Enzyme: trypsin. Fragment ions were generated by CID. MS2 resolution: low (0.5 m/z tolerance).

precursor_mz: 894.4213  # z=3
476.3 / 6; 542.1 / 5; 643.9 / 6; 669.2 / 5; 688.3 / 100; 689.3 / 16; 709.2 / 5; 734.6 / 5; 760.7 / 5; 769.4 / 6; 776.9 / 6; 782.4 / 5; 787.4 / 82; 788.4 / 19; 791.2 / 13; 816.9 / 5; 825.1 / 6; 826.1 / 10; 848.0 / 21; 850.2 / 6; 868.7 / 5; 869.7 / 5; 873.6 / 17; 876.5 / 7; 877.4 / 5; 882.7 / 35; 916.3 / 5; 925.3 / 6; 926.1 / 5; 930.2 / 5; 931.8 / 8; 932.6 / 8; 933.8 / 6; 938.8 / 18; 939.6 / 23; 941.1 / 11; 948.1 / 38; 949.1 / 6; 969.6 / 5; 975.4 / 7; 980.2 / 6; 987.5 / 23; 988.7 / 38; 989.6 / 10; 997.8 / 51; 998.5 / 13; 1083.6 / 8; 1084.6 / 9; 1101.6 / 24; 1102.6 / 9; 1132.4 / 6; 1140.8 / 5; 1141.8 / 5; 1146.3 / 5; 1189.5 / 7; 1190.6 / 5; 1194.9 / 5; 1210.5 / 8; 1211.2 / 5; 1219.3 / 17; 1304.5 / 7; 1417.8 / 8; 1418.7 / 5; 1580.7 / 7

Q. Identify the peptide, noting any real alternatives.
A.
#1 LMGVDELHMYDLYNSIVPDAEEK (prob. 99%)

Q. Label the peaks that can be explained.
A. 476.3 (y4), 688.3 (y6), 787.4 (y7), 987.5 (y9), 1101.6 (y10), 1219.3 (y21++), 1189.5 (b10), 1304.5 (b11), 1417.8 (b12), 709.2 (b12++), 1580.7 (b13), 791.2 (b13++), 848.0 (b14++), 948.1 (b16++), 997.8 (b17++), 769.4 (y7-H2O), 882.7 (b15-H2O++), 938.8 (b16-H2O++), 988.7 (b17-H2O++), 998.5 (a9), 1210.5 (y21-NH3++ or y21-H2O++), 788.4 (y7 M+1), 1102.6 (y10 M+1), 1418.7 (b12 M+1)

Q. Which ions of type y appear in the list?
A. y4, y6, y7, y9, y10 and y21.

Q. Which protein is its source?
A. Oligopeptidase F (SAMN02745229_00304, A0A1M5QH76, Butyrivibrio fibrisolvens), residues 295 to 317.